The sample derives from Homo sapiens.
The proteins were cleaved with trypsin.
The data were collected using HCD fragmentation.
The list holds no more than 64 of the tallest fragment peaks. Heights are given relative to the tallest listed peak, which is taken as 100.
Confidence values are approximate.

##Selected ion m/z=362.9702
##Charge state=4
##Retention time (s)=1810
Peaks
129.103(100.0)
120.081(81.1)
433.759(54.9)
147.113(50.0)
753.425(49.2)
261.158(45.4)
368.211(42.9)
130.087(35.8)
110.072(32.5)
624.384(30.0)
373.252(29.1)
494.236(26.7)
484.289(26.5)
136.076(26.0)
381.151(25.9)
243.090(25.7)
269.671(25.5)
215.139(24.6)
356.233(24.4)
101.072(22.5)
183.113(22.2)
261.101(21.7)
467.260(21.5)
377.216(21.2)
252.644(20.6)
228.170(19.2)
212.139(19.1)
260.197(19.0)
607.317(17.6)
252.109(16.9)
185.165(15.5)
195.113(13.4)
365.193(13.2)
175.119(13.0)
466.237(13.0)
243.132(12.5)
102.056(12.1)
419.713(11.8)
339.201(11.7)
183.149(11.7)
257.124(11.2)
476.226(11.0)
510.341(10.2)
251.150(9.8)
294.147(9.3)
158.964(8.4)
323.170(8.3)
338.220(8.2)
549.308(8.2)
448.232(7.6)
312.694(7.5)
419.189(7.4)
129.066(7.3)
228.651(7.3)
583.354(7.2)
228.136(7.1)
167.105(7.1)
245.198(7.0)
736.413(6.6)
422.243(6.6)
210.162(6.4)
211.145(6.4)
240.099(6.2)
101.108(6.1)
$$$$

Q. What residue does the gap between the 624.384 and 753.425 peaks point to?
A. Delta = 129.041; match: glutamate (E) (residue mass 129.043).

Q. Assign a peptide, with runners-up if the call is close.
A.
#1 KVQQVIENHILK (firm)

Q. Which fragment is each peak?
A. y1 147.113, y2 260.197, y4 510.341, y5 624.384, y5^2 312.694, y6 753.425, y6^2 377.216, y7^2 433.759, b2 228.170, b3 356.233, b4 484.289, b5 583.354, y1-H2O 129.103, y1-NH3 130.087, y6-H2O^2 368.211, b2-H2O 210.162, b2-NH3 211.145, b3-H2O 338.220, b3-NH3 339.201, b4-NH3 467.260, a1 101.108, int NHI 365.193, int ENH 381.151, int IENH 494.236, imm. Q 101.072, imm. E 102.056, imm. H 110.072

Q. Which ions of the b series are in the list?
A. b2, b3, b4 and b5.

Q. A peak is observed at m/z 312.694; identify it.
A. m/z 312.694 corresponds to y5^2, i.e. the last 5 residues (NHILK), charge 2+.